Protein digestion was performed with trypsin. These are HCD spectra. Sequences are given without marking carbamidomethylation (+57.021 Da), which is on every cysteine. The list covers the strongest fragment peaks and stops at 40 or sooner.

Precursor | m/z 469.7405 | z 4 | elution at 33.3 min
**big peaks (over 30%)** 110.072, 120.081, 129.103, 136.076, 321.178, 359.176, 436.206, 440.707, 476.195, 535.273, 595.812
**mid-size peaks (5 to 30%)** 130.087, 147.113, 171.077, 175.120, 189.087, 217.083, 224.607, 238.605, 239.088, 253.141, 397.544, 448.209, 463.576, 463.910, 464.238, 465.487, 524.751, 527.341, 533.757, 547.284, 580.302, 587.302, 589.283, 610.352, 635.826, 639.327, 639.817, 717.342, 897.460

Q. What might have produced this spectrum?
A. HSNHLQYVSFKVDSSK [0.99]

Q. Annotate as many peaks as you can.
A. imm(H) 110.072, imm(F) 120.081, y1-H2O 129.103, y1-NH3 130.087, imm(Y) 136.076, y1 147.113, b4²⁺ 238.605, y3 321.178, b6²⁺ 359.176, y4 436.206, b7²⁺ 440.707, a4 448.209, parent-NH3⁴⁺ 465.487, b4 476.195, b9-H2O²⁺ 524.751, b9²⁺ 533.757, y5 535.273, y10²⁺ 580.302, b5 589.283, y11-NH3²⁺ 635.826, b6 717.342, y8 897.460